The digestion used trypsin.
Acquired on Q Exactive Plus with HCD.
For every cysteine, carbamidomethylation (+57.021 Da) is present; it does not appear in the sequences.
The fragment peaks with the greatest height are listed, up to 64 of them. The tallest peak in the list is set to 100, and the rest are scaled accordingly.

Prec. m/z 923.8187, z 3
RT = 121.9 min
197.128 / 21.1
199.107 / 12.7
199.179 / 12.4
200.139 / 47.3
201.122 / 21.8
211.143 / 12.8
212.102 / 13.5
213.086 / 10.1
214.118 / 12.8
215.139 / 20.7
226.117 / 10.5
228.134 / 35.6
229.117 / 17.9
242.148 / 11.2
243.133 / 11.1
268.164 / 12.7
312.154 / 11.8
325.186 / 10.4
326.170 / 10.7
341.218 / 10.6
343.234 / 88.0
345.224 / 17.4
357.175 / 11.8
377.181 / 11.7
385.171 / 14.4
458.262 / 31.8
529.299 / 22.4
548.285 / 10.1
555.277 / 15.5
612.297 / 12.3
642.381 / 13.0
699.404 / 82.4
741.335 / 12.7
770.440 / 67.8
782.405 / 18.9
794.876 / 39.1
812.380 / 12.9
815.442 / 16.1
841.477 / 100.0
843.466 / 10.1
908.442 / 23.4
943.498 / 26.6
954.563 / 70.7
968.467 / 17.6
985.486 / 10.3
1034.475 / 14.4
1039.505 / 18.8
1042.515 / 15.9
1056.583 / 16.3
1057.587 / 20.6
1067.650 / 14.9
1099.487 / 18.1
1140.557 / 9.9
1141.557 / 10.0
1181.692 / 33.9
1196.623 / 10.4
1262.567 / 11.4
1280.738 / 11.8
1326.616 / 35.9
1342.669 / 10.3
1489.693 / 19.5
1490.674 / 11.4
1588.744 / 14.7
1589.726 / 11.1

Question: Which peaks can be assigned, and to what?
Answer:
343.234: y3+ +PVK
458.262: y4+ +D
529.299: y5+ +A
642.381: y6+ +I
699.404: y7+ +G
770.440: y8+ +A
841.477: y9+ +A
954.563: y10+ +L
1067.650: y11+ +L
1181.692: y12+ +N
815.442: y16++
228.134: b2+ +NL
325.186: b3+ +P
612.297: b6+ +TGE
782.405: b8+ +GL
968.467: b10+ +N(+0.98)A
1039.505: b11+ +A
1140.557: b12+ +T
1326.616: b14+ +GE
1489.693: b15+ +Y
1588.744: b16+ +V
200.139: a2+
197.128: internal PV
199.107: internal PT
201.122: internal LN(+0.98)-CO
211.143: internal LP
213.086: internal DP
214.118: internal VN
229.117: internal LN(+0.98)
242.148: internal AGI
312.154: internal DPV
341.218: internal NLL
357.175: internal GEGL
377.181: internal YVN
385.171: internal PTGE
555.277: internal PTGEGL
1141.557: b12+ isotope

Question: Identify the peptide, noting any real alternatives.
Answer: NLPTGEGLN(+0.98)AATGEYVNLLAAGIADPVK
Estimated confidence: good, 95%
Other candidates: nothing close

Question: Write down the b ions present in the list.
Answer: b2, b3, b6, b8, b10, b11, b12, b14, b15 and b16.